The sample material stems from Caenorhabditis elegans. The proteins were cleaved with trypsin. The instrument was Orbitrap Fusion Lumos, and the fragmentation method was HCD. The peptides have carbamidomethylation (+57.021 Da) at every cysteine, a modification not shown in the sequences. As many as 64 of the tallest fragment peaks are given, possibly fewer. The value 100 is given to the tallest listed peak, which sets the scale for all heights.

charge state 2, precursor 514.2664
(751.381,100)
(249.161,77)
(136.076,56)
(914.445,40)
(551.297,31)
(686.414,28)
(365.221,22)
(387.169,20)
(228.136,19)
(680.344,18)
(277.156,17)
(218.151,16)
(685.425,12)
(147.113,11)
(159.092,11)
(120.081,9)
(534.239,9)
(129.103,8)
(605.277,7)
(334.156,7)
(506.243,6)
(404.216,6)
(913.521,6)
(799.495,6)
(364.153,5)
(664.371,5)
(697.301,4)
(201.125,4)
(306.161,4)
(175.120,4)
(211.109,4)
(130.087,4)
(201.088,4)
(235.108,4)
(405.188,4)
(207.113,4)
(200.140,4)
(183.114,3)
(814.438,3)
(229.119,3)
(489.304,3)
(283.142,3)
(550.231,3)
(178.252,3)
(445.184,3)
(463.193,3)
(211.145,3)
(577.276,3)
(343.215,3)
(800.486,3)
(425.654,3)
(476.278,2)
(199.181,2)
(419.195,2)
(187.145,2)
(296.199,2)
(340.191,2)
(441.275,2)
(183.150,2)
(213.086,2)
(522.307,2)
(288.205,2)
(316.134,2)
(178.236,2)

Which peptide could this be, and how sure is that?
#1 LYAEWFAK: secure, 99%

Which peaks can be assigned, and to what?
y1+ (147.11); y2+ (218.15); y3+ (365.22); y4+ (551.30); y5+ (680.34); y6+ (751.38); y7+ (914.45); b2+ (277.16); y1-H2O+ (129.10); y1-NH3+ (130.09); y2-H2O+ (200.14); y2-NH3+ (201.13); a2+ (249.16); int AE (201.09); int YA-CO (207.11); int YA (235.11); int WF-CO (306.16); int WF (334.16); int YAE (364.15); int AEW (387.17); int AEWF (534.24); int YAEW (550.23); Imm-F (120.08); Imm-Y (136.08); Imm-W (159.09)

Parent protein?
Uridine and thymidine phosphorylase (upp-1, Q23588), residues 59 to 66.

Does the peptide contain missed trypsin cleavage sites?
Missed sites: 0.

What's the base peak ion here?
The signal at m/z 751.381 corresponds to y6+, namely the last 6 residues (AEWFAK), charge 1+.